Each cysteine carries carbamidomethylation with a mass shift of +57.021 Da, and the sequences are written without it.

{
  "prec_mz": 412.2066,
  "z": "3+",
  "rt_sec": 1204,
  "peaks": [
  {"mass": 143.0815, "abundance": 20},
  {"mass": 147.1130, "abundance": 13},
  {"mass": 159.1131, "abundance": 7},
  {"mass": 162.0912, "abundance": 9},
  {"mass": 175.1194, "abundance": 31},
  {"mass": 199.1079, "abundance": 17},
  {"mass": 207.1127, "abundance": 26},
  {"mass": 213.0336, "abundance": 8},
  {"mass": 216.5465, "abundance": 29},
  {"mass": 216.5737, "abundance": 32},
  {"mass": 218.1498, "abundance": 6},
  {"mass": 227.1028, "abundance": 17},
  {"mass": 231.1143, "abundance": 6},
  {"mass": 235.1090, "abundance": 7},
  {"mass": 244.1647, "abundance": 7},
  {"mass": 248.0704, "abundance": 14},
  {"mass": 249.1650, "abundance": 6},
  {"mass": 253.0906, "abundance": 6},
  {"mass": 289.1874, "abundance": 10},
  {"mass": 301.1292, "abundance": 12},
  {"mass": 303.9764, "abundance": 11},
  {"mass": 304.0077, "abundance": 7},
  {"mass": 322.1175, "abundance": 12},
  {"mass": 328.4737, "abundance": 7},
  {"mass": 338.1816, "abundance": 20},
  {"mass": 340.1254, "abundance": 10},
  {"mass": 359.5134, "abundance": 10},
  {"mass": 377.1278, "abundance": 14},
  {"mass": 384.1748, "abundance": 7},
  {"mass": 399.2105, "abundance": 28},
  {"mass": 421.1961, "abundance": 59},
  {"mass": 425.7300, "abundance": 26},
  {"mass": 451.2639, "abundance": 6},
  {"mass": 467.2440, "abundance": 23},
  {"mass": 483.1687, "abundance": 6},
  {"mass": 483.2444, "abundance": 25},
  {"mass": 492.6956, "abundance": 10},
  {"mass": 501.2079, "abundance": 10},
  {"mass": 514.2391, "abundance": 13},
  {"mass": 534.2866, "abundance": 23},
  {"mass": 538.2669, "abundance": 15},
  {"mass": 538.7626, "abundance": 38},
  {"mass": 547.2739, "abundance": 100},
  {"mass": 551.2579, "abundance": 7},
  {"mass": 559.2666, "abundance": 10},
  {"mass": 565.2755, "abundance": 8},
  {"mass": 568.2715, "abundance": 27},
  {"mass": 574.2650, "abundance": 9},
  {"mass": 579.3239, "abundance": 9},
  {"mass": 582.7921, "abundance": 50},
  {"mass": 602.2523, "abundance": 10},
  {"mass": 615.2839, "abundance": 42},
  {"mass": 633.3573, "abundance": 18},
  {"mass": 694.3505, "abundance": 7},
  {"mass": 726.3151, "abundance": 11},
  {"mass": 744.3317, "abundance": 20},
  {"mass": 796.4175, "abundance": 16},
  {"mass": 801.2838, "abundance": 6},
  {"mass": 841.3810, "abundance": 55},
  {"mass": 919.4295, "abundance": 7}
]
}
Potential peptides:
1. VSDHYVSSAAAK - near certain
Modifications: none | Chemical formula: C53H83N15O19 | Cleavages seen: 8 of 11 | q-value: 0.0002 | Measured neutral mass: 1233.598 Da | Order not shown by the fragments: S2-D3, S7-A9
Fragment annotation: 147.11 = y1; 218.15 = y2; 289.19 = y3; 534.29 = y6; 633.36 = y7; 796.42 = y8; 467.24 = y9 2+; 568.27 = y11 2+; 602.25 = b5; 559.27 = y11-H2O 2+; 159.11 = a2; 574.27 = a5
Probable second peptide in the scan: FSCPETDSHR, 3+, precursor 412.51. Ions: 175.12 = y1; 235.11 = b2; 399.21 = y3; 514.24 = y4; 615.28 = y5; 744.33 = y6; 841.38 = y7

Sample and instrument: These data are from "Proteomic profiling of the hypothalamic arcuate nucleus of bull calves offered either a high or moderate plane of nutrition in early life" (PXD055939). Sample from Bos taurus. Conditions of this sample: material: hypothalamic arcuate nucleus. The proteins underwent trypsin digestion. Fragment spectra were generated by HCD and measured on Q Exactive HF.